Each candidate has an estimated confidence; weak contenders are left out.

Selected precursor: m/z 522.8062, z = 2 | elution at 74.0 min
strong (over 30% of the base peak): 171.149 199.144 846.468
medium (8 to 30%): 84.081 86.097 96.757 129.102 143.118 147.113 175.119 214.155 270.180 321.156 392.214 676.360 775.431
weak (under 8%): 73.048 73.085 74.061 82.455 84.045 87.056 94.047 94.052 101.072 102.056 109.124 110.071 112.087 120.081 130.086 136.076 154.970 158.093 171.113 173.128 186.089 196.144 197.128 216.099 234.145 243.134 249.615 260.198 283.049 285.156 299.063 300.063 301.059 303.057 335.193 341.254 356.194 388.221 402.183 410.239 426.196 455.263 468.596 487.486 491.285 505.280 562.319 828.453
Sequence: VVAVNAVGTSK (almost certain, 99%)
Modifications: none
Calculated mass: 1043.5975 Da
Precursor mass error: +0.3 ppm
Cleavages seen: 9 of 10
From protein: Uncharacterized protein (TRIADDRAFT_4136, B3SCK9)
Precursor neutral mass: 1043.598 Da
Stretches of unproven order: none
Explained peaks: 147.113 = y1; 234.145 = y2; 335.193 = y3; 392.214 = y4; 491.285 = y5; 562.319 = y6; 676.360 = y7; 775.431 = y8; 388.221 = y8(2+); 846.468 = y9; 199.144 = b2; 270.180 = b3; 129.102 = y1-H2O; 130.086 = y1-NH3; 828.453 = y9-H2O; 171.149 = a2; 143.118 = VA-CO internal; 158.093 = NA-CO internal; 171.113 = VA internal; 186.089 = NA internal; 285.156 = AVN internal; 356.194 = AVNA internal; 74.061 = immonium T; 84.081 = immonium K-NH3; 87.056 = immonium N

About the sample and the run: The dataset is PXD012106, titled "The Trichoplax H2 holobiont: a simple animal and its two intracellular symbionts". The biological material was derived from Trichoplax sp. H2. Conditions of this sample: material: whole animals. The peptides come from proteins digested with trypsin. Run on Q Exactive, fragmented with HCD.